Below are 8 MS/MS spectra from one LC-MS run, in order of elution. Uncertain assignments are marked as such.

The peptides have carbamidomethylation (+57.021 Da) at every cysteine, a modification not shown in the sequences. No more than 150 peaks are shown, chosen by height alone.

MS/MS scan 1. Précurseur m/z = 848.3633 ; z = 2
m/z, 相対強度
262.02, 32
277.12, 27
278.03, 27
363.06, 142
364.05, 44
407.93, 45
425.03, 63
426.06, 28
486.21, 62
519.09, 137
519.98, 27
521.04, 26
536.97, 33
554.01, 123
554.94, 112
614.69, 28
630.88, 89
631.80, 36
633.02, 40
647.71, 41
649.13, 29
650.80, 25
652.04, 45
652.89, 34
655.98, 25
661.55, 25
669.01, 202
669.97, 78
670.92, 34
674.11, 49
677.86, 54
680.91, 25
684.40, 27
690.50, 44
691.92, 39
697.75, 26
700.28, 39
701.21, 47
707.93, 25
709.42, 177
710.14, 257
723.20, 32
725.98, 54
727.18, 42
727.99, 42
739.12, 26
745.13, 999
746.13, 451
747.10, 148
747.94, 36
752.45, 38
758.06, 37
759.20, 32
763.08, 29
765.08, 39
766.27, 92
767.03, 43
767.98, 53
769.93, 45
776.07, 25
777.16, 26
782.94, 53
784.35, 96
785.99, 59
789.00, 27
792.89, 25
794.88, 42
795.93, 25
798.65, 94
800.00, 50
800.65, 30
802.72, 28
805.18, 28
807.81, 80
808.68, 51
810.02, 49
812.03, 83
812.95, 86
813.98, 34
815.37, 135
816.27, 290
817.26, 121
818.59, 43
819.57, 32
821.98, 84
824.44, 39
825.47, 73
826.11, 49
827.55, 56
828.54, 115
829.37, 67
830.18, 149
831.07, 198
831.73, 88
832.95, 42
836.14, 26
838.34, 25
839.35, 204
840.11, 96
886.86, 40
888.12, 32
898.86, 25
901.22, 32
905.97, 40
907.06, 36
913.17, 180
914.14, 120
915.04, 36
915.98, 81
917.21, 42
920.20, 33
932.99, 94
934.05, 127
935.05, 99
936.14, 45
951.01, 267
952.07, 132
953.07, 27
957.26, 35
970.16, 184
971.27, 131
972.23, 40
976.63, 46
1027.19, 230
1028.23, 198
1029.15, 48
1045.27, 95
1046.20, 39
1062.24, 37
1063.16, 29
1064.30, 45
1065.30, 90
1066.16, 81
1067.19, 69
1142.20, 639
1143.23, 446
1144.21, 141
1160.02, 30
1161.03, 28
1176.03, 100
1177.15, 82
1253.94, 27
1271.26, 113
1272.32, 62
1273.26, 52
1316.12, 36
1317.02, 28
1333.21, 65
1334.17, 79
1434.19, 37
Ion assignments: y2 at 262.02, y3 at 363.06, y5 at 519.09, y7 at 745.13, y8 at 816.27, y9 at 913.17, y10 at 970.16, y11 at 1027.19, y12 at 1142.20, y13 at 1271.26, b2 at 278.03, b3 at 425.03, b4 at 554.01, b5 at 669.01, b6 at 725.98, b7 at 782.94, b9 at 951.01, b13 at 1333.21, b3-NH3 at 407.93, b4-NH3 at 536.97, b5-NH3 at 652.04, b6-H2O at 707.93, b7-H2O at 765.08, b9-H2O at 932.99, b9-NH3 at 934.05, prec-H2O++ at 839.35, y3 isotope at 364.05, y5 isotope at 519.98, b5 isotope at 669.97, y7 isotope at 746.13, y8 isotope at 817.26, y9 isotope at 914.14, b9 isotope at 952.07, y10 isotope at 971.27, y12 isotope at 1143.23, y13 isotope at 1272.32
Rank 1: YNM(ox)EN(deam)GGPAPEGVTDK
ID confidence: confident
Close rivals: n/a
Theoretical neutral mass: 1694.7094 Da; Observed mass: 1694.712 Da

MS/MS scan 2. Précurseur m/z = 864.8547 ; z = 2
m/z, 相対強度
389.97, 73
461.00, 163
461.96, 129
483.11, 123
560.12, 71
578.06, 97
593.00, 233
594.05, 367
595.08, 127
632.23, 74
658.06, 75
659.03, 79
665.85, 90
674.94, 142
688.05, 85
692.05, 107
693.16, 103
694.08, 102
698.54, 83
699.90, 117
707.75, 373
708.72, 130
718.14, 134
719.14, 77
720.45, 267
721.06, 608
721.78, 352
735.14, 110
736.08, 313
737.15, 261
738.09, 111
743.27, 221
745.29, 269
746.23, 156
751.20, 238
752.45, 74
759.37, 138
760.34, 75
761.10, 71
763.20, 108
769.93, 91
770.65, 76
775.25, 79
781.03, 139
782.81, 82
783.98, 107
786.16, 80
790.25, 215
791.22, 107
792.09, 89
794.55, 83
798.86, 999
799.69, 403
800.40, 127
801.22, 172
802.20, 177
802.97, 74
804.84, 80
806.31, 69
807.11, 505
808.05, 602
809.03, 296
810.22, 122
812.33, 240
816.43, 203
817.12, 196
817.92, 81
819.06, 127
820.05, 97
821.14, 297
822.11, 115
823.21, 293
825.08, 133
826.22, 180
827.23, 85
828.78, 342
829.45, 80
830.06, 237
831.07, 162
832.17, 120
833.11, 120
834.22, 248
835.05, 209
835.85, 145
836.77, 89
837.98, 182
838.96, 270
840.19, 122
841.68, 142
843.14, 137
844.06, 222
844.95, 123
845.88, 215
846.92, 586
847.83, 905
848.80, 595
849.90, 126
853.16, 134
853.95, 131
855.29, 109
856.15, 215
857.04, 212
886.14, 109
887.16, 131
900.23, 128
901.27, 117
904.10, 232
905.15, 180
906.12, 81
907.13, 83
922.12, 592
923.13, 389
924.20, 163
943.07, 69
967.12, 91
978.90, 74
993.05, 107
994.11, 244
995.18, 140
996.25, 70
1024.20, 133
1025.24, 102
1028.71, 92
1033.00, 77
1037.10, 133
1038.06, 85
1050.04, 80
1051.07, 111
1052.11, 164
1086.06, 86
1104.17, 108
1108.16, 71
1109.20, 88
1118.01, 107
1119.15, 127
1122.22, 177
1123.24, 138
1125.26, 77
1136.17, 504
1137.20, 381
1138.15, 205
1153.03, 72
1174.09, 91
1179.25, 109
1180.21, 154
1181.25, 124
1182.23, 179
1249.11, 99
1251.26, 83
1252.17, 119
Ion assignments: y5 at 593.00, y6 at 692.05, y7 at 807.11, y12 at 1252.17, b3 at 389.97, b5 at 578.06, b7 at 736.08, b8 at 823.21, b9 at 922.12, b10 at 1037.10, b11 at 1136.17, b12 at 1251.26, b5-H2O at 560.12, b7-H2O at 718.14, b7-H2O isotope at 719.14, b9 isotope at 923.13, b10 isotope at 1038.06, b11 isotope at 1137.20
Rank 1: EPYSTSASVDVDCNAN
ID confidence: possible
Close rivals: n/a
Observed mass: 1727.695 Da

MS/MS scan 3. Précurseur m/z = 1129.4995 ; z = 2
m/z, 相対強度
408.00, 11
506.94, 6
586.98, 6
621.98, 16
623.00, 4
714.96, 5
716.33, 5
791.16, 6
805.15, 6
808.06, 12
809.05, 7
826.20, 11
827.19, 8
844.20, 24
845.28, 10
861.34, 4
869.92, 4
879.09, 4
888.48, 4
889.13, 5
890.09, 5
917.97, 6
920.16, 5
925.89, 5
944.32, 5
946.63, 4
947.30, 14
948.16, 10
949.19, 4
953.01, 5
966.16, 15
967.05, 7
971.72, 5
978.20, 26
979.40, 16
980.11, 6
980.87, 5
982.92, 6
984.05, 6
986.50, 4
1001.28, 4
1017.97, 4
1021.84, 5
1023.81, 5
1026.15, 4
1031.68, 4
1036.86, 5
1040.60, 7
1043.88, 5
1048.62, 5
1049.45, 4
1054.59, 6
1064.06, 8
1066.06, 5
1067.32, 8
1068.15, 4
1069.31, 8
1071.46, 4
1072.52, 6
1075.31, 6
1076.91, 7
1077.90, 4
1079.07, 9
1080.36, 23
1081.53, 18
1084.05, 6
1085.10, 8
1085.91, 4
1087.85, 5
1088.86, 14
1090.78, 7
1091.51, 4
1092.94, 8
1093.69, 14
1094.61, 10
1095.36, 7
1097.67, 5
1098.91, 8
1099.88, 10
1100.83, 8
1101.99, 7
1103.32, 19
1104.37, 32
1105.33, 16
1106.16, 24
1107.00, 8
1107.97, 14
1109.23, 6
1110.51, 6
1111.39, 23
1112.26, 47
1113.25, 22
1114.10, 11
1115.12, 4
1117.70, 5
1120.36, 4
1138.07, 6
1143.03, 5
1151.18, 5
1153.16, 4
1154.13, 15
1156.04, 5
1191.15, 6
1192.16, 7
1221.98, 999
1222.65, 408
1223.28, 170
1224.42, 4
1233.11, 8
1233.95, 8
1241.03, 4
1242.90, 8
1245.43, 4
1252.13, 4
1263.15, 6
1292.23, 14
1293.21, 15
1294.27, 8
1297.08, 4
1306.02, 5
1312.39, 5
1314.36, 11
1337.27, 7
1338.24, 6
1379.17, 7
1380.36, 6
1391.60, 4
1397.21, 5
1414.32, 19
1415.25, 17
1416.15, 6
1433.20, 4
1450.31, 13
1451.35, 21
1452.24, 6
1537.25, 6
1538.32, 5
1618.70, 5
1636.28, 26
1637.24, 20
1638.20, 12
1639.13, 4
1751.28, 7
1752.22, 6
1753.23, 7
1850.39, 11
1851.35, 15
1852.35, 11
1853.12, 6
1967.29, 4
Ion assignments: b7 at 844.20, b9 at 1104.37, b7 isotope at 845.28, b9 isotope at 1105.33
Rank 1: WLATDKEPYSTSASVDVDCN
ID confidence: likely
Close rivals: n/a
Observed mass: 2256.984 Da

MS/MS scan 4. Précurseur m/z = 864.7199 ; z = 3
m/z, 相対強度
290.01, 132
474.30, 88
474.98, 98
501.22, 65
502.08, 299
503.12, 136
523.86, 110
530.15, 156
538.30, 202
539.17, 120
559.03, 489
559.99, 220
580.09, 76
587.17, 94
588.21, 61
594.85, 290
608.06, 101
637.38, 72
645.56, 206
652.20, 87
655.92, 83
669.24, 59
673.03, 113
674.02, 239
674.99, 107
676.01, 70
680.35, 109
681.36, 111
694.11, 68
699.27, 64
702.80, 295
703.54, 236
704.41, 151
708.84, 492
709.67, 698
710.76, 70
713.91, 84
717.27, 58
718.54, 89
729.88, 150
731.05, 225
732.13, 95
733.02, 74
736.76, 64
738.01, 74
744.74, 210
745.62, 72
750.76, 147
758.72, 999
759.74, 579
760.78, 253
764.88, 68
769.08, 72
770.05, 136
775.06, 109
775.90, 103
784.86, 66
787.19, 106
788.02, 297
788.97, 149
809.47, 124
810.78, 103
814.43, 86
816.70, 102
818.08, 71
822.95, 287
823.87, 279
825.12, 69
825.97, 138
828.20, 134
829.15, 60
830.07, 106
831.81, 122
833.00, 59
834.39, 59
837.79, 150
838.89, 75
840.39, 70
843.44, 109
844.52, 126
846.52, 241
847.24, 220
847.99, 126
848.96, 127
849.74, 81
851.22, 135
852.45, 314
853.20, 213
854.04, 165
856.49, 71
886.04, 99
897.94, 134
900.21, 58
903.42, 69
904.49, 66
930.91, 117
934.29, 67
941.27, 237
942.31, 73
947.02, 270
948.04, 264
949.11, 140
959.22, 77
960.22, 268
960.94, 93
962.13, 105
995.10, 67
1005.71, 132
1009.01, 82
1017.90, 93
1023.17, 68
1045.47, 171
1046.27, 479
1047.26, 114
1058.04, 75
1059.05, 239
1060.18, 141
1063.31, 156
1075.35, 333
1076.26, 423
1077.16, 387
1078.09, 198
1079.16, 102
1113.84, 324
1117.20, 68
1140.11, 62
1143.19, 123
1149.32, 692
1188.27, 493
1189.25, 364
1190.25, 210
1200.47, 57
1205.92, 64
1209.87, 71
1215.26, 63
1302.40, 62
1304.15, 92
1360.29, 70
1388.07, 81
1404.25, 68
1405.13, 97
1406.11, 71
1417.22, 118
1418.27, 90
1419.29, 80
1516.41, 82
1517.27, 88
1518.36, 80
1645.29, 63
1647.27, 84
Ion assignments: y2 at 290.01, y4 at 502.08, y5 at 559.03, y6 at 674.02, y7 at 731.05, y8 at 788.02, y13++ at 645.56, y14 at 1404.25, y14++ at 702.80, y15 at 1517.27, b6 at 587.17, b9 at 962.13, b10 at 1075.35, b11 at 1188.27, b12 at 1302.40, b13++ at 680.35, b14++ at 708.84, b15++ at 758.72, b16++ at 822.95, b21++ at 1046.27, y12-H2O at 1215.26, b24-H2O++ at 1200.47, a9 at 934.29, y4 isotope at 503.12, y5 isotope at 559.99, y6 isotope at 674.99, y7 isotope at 732.13, y8 isotope at 788.97, b11 isotope at 1189.25, y15 isotope at 1518.36
Rank 1: VPGYGLCTNIINGGVECGGN(deam)GPDDR
ID confidence: probable
Close rivals: n/a
Theoretical neutral mass: 2591.1381 Da; Observed mass: 2591.138 Da

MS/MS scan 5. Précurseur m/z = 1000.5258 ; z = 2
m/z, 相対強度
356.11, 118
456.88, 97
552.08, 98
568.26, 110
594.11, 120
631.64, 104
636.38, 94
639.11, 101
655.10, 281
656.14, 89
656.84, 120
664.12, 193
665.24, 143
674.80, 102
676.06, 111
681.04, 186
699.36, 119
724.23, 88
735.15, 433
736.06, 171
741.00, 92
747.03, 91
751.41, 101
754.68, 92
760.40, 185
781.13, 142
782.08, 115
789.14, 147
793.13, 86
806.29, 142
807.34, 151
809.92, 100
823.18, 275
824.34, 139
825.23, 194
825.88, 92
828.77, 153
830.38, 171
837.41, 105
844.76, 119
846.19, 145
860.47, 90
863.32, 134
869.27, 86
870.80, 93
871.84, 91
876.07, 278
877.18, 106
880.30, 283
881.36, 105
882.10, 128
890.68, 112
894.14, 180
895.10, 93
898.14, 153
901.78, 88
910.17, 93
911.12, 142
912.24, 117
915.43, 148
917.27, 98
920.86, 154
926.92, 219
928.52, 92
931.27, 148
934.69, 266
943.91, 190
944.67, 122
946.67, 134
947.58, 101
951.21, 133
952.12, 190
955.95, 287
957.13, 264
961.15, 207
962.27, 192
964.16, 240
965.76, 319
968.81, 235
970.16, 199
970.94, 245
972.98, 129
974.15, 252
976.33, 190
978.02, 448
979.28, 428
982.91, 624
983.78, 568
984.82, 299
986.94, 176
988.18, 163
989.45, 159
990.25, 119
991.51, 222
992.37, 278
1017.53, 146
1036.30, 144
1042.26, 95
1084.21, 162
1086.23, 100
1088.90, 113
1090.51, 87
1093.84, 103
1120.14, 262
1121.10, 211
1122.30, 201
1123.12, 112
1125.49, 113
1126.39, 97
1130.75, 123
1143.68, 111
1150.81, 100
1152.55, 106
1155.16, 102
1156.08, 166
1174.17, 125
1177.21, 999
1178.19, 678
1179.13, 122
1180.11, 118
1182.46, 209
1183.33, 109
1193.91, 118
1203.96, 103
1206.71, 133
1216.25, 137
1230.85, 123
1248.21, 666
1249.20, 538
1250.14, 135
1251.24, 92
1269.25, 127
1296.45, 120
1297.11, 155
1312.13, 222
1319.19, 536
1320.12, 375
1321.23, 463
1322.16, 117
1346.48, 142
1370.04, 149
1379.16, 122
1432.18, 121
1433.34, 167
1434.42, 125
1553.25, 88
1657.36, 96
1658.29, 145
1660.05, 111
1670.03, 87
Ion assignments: y4 at 456.88, y8 at 789.14, y9 at 876.07, y11 at 1120.14, y12 at 1177.21, y13 at 1248.21, y14 at 1319.19, b7 at 681.04, b9 at 823.18, b10 at 880.30, b7-NH3 at 664.12, b8-NH3 at 735.15, a8 at 724.23, prec-H2O++ at 991.51, b8-NH3 isotope at 736.06, b9 isotope at 824.34, y9 isotope at 877.18, b10 isotope at 881.36, y11 isotope at 1121.10, y12 isotope at 1178.19, y13 isotope at 1249.20, y14 isotope at 1320.12
Rank 1: IVGANILAAGPFSGGSMNPAR
ID confidence: confident
Close rivals: n/a
Theoretical neutral mass: 1999.0309 Da; Observed mass: 1999.037 Da

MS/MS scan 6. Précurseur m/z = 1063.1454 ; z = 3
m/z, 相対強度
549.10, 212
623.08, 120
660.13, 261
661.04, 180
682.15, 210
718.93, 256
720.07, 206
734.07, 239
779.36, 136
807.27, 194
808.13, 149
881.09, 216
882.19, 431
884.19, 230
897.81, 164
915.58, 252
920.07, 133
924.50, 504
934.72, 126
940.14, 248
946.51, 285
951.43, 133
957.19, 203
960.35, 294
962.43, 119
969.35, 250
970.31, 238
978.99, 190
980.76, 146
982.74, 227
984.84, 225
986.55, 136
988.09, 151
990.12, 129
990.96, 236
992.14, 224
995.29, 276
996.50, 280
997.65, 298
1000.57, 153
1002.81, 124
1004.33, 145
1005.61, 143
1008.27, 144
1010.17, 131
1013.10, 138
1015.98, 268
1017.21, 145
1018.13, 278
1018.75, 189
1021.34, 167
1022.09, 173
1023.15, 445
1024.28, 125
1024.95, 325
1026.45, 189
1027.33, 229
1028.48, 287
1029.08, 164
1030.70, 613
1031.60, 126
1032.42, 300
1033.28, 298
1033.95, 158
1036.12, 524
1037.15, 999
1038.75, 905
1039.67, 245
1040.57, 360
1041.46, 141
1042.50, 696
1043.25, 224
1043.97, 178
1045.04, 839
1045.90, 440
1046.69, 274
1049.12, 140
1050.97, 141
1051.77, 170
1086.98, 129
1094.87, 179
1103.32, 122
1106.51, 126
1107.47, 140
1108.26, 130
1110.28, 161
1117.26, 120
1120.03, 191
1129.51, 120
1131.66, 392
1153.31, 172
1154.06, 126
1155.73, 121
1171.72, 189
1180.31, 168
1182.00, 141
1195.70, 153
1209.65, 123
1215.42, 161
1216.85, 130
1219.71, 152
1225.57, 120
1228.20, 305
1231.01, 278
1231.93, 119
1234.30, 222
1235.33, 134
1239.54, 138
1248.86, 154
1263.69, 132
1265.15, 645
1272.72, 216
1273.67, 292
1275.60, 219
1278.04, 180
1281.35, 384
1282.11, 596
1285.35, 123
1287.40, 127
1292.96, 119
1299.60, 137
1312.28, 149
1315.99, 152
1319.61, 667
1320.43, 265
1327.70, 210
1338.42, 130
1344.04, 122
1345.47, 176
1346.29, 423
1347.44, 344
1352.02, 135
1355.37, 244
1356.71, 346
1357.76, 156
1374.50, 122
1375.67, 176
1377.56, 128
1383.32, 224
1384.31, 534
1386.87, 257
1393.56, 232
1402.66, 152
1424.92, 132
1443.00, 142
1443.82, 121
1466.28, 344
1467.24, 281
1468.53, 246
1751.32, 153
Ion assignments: y10 at 1239.54, y21++ at 1231.01, y22++ at 1281.35, y23++ at 1355.37, b19++ at 1038.75, b24++ at 1319.61
Rank 1: YADAGFTTFDM(ox)ADHYGPAEDLYGIFINR with an M+1 precursor
ID confidence: likely
Close rivals: n/a
Observed mass: 3186.414 Da (M+1 peak)

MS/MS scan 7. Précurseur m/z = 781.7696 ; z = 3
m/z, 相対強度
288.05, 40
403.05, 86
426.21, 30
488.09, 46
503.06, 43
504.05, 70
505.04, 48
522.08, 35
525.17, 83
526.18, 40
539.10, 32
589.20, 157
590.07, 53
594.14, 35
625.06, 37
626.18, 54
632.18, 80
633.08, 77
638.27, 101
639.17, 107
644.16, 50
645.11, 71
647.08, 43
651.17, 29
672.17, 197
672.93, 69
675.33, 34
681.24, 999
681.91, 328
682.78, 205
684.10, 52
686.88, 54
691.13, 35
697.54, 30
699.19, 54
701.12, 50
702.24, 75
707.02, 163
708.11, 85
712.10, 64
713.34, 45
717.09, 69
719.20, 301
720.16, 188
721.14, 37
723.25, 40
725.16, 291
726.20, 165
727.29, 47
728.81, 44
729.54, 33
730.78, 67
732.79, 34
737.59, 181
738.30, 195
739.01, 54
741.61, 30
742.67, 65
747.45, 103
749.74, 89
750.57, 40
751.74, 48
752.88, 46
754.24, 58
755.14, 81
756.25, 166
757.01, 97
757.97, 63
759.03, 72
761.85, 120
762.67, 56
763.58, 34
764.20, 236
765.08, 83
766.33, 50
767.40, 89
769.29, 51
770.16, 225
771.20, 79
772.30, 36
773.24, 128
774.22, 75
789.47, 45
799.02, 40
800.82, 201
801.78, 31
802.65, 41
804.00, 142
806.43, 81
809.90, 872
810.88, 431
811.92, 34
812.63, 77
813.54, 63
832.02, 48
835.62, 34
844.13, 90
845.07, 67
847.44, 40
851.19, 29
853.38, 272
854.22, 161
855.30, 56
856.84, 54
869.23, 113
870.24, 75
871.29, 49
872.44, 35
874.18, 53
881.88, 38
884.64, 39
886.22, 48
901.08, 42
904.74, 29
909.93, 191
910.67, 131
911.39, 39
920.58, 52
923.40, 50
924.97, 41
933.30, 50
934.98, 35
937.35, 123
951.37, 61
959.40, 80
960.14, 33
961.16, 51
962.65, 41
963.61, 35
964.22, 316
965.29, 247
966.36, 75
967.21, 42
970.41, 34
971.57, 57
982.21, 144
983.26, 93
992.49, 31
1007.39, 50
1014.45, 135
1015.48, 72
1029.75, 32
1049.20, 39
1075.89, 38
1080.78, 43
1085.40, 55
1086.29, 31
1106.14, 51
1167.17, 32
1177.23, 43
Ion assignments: y2 at 288.05, y3 at 403.05, y4 at 504.05, y6 at 719.20, y8 at 933.30, y10++ at 589.20, y12++ at 681.24, y13++ at 737.59, y15++ at 809.90, y16++ at 853.38, y17++ at 909.93, y18++ at 959.40, b6 at 525.17, b7 at 638.27, b8 at 725.16, b10 at 869.23, b11 at 982.21, b16++ at 756.25, b9-H2O at 764.20, b16-H2O++ at 747.45, y5 or b14++ at 632.18, b8 isotope at 726.20, b9-H2O isotope at 765.08, b10 isotope at 870.24, b11 isotope at 983.26
Rank 1: AAVALVLSGSLPSPFTISQTDLR
ID confidence: confident
Close rivals: n/a
Theoretical neutral mass: 2342.2846 Da; Observed mass: 2342.287 Da

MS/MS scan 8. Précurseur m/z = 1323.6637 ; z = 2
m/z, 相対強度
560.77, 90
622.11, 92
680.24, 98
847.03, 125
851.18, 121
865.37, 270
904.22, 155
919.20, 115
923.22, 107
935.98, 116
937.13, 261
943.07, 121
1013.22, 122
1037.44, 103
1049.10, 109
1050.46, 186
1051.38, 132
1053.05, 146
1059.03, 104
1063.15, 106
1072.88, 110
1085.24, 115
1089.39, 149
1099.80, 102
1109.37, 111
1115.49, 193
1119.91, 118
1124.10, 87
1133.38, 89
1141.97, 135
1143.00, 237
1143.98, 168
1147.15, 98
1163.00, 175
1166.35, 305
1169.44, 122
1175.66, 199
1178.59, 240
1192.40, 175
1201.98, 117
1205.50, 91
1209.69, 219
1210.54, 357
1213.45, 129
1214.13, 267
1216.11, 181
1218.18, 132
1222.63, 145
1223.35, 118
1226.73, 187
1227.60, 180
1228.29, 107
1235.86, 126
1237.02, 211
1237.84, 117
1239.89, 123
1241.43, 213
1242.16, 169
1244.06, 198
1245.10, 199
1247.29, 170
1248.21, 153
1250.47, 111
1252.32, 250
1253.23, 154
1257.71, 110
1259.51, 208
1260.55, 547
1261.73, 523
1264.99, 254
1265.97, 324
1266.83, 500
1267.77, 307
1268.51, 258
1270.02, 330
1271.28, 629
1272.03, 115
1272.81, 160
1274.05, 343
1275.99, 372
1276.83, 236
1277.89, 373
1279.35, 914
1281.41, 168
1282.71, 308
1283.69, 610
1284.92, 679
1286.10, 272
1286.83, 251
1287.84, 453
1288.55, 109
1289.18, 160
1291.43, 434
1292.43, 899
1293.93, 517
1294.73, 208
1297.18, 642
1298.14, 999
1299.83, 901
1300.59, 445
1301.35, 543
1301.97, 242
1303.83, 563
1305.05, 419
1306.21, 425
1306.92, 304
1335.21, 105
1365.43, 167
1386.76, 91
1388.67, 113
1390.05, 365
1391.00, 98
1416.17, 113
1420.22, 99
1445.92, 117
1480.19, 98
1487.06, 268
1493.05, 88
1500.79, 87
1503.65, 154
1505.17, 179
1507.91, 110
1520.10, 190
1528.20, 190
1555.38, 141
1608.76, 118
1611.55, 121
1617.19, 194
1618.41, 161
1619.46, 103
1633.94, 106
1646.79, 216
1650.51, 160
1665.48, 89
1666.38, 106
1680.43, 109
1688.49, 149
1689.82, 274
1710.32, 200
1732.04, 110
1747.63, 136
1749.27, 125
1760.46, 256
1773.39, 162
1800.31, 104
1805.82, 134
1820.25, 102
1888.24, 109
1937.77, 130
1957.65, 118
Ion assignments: y7 at 865.37, y13 at 1503.65
Rank 1: NSGMADGGPVAANINNLLAGWTQVFK with an M+1 precursor
ID confidence: possible
Close rivals: n/a
Observed mass: 2645.313 Da (M+1 peak)

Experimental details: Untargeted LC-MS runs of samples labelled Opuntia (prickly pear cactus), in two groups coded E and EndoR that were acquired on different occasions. The protease here was trypsin. Precursors were fragmented using CID. Fragment tolerance: 0.5 m/z.